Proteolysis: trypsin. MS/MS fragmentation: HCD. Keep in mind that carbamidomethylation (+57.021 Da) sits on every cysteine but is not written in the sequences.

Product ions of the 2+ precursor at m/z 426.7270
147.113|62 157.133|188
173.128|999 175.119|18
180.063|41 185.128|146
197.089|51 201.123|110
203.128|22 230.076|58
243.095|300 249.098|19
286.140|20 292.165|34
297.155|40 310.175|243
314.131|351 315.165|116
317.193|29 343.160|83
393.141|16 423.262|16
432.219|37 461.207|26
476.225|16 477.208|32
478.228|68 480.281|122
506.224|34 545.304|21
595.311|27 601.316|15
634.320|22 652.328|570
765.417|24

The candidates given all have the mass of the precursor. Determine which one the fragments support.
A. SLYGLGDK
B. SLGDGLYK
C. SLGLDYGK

B fits best.

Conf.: 99%
Ions assigned:
147.113  y1
173.128  a2
201.123  b2
230.076  GDG internal
286.140  LGD internal
292.165  y2-H2O
310.175  y2
343.160  LGDG internal
423.262  y3
480.281  y4
595.311  y5
634.320  y6-H2O
652.328  y6
765.417  y7